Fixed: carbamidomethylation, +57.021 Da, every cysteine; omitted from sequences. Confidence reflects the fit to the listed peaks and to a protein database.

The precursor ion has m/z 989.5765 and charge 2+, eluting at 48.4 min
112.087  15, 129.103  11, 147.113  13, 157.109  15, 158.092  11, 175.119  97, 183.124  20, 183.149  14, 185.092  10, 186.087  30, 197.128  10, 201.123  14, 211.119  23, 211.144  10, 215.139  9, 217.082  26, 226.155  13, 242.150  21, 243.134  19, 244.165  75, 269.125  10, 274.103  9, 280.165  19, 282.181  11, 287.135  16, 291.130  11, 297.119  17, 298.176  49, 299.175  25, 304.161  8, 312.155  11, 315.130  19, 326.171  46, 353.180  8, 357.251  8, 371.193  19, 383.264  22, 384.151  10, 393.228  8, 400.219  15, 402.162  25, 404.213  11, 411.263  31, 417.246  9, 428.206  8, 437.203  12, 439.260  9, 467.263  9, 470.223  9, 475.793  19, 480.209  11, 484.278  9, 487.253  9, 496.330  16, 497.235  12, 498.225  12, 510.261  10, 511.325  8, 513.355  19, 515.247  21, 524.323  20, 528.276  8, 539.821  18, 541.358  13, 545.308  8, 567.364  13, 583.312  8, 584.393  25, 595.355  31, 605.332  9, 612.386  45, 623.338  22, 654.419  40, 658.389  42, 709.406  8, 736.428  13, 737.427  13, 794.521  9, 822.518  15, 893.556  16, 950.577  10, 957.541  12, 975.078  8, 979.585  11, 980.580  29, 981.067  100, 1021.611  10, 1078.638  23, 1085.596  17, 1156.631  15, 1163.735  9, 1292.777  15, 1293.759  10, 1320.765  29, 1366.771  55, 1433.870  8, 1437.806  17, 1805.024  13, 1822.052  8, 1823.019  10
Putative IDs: {"RALSLAPLAGAGLELQLER": "confident, 99%"}
Modifications: none | Molecular formula: C87H152N26O26 | Calculated mass: 1977.1371 Da | Precursor error: +0.7 ppm | Share of listed intensity explained: 52% | Order not fixed by the main ion series: A2-L5, P7-L8, L13-E14
Ion assignments: 175.12 = y1, 304.16 = y2, 417.25 = y3, 545.31 = y4, 658.39 = y5, 957.54 = y8, 1085.60 = y10, 1156.63 = y11, 1366.77 = y13, 1437.81 = y14, 1822.05 = y18, 612.39 = b6, 822.52 = b8, 893.56 = b9, 950.58 = b10, 475.79 = b10++, 1021.61 = b11, 1078.64 = b12, 539.82 = b12++, 1320.77 = b14, 157.11 = y1-H2O, 158.09 = y1-NH3, 287.14 = y2-NH3, 400.22 = y3-NH3, 528.28 = y4-NH3, 1805.02 = y18-NH3, 211.12 = b2-NH3, 524.32 = b5-NH3, 595.36 = b6-NH3, 794.52 = a8, 1292.78 = a14, 980.58 = prec-H2O++, 981.07 = prec-NH3++, 183.15 = int. PL-CO, 186.09 = int. GAG, 201.12 = int. LS, 211.14 = int. PL, 215.14 = int. LE-CO, 242.15 = int. LQ, 243.13 = int. LE, 282.18 = int. LAP, 353.18 = int. ELQ-H2O, 371.19 = int. ELQ, 467.26 = int. PLAGAG, 484.28 = int. LELQ, 112.09 = R-NH3 immonium

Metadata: Spectra were acquired by HCD fragmentation. The sample consists of synthetic peptides.